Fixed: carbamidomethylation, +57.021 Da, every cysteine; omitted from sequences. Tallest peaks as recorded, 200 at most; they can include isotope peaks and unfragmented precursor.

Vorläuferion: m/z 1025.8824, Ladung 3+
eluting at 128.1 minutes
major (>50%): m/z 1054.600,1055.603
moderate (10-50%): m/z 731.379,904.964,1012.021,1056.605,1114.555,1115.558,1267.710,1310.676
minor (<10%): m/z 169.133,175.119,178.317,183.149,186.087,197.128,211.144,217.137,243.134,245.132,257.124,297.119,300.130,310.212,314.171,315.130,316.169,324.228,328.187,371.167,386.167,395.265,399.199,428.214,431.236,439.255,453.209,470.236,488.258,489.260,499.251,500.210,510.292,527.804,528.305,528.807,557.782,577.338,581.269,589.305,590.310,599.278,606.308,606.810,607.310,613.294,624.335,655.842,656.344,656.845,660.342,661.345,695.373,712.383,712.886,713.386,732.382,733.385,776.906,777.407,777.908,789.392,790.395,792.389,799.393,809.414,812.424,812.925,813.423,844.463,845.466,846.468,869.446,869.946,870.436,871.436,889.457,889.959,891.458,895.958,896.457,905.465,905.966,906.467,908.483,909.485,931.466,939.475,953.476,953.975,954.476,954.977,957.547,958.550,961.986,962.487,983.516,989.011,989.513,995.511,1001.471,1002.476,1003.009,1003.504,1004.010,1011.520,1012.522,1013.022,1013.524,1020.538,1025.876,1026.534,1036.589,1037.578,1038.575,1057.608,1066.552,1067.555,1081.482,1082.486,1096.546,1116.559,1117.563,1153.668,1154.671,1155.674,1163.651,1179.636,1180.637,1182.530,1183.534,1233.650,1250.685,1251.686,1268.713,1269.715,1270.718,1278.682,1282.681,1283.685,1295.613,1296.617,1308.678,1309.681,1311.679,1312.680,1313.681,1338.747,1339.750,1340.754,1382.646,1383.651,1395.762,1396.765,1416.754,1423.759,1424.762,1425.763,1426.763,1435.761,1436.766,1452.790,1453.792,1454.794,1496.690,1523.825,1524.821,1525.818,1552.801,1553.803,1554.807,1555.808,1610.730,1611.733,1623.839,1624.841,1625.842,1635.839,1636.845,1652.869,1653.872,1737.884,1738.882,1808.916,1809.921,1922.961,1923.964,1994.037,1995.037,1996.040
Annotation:
y1 175.119
y4 431.236
y5 488.258
y6 589.305
y7 660.342
y8 731.379
y9 844.463
y10 957.547
y11 1054.600
y11 2+ 527.804
y12 1153.668
y12 2+ 577.338
y13 1267.710
y14 1338.747
y15 1452.790
y16 1523.825
y17 1652.869
b2 245.132
b3 316.169
b7 789.392
b9 1001.471
b10 1114.555
b10 2+ 557.782
b11 2+ 606.308
b12 1310.676
b12 2+ 655.842
b13 1423.759
b13 2+ 712.383
b14 1552.801
b14 2+ 776.906
b15 1623.839
b15 2+ 812.424
b16 1737.884
b16 2+ 869.446
b17 1808.916
b17 2+ 904.964
b18 1922.961
b18 2+ 961.986
b19 2+ 1011.520
y11-H2O 1036.589
y11-NH3 1037.578
y13-NH3 1250.685
y15-NH3 1435.761
y17-NH3 1635.839
b10-H2O 1096.546
b17-H2O 2+ 895.958
b17-NH3 2+ 896.457
b18-NH3 2+ 953.476
b19-NH3 2+ 1003.009
a2 217.137
a12 1282.681
a13 1395.762
prec 3+ 1025.876
int(PV-CO) 169.133
int(IP-CO) 183.149
int(AN) 186.087
int(PV) 197.128
int(IP) 211.144
int(IE) 243.134
int(ANA) 257.124
int(EAN-H2O) 297.119
int(NAN) 300.130
int(IPV) 310.212
int(IEA) 314.171
int(EAN) 315.130
int(PLL) 324.228
int(ANAN) 371.167
int(EANA) 386.167
int(PLLA) 395.265
int(NANV) 399.199
int(IEAN) 428.214
int(PVIE) 439.255
int(SERP) 470.236
int(PVIEA) 510.292
int(PVIEAN) 624.335
y5 M+1 489.260
y11 2+ M+1 528.305
y11 2+ M+2 528.807
y6 M+1 590.310
b11 2+ M+1 606.810
b11 2+ M+2 607.310
b12 2+ M+1 656.344
b12 2+ M+2 656.845
y7 M+1 661.345
b13 2+ M+1 712.886
b13 2+ M+2 713.386
y8 M+1 732.382
y8 M+2 733.385
b14 2+ M+1 777.407
b14 2+ M+2 777.908
b7 M+1 790.395
b15 2+ M+1 812.925
b15 2+ M+2 813.423
y9 M+1 845.466
y9 M+2 846.468
b16 2+ M+1 869.946
b17 2+ M+1 905.465
b17 2+ M+2 905.966
b17 2+ M+3 906.467
b18-NH3 2+ M+1 953.975
b18-NH3 2+ M+2 954.476
b18-NH3 2+ M+3 954.977
y10 M+1 958.550
b18 2+ M+1 962.487
b9 M+1 1002.476
b19-NH3 2+ M+1 1003.504
b19-NH3 2+ M+2 1004.010
b19 2+ M+1 1012.021
b19 2+ M+2 1012.522
b19 2+ M+3 1013.022
y11-NH3 M+1 1038.575
y11 M+1 1055.603
y11 M+2 1056.605
y11 M+3 1057.608
b10 M+1 1115.558
b10 M+2 1116.559
b10 M+3 1117.563
y12 M+1 1154.671
y12 M+2 1155.674
y13-NH3 M+1 1251.686
y13 M+1 1268.713
y13 M+2 1269.715
y13 M+3 1270.718
a12 M+1 1283.685
b12 M+1 1311.679
b12 M+2 1312.680
b12 M+3 1313.681
y14 M+1 1339.750
y14 M+2 1340.754
a13 M+1 1396.765
b13 M+1 1424.762
b13 M+2 1425.763
b13 M+3 1426.763
y15-NH3 M+1 1436.766
y15 M+1 1453.792
y15 M+2 1454.794
y16 M+1 1524.821
y16 M+2 1525.818
b14 M+1 1553.803
b14 M+2 1554.807
b14 M+3 1555.808
b15 M+1 1624.841
b15 M+2 1625.842
y17-NH3 M+1 1636.845
y17 M+1 1653.872
b16 M+1 1738.882
b17 M+1 1809.921
b18 M+1 1923.964
Plausible peptides:
#1 MIATSERPDIPVIEANANVPLLAATGNAAR, 0.99
Mods: none | Elemental formula: C132H223N39O43S | Mass error: +2.3 ppm | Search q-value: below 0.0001 | Observed mass: 3074.625 Da | Residues the ladder does not order: M1-I2, T4-R7, P8-D9, N27-A29

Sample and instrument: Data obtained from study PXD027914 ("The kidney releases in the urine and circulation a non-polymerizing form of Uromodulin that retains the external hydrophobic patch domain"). Conditions of this sample: organism: Homo sapiens; method: Orbitrap Fusion Lumos, trypsin digest, EThcD. Enzymatic digestion was performed using trypsin. Precursors were fragmented using HCD.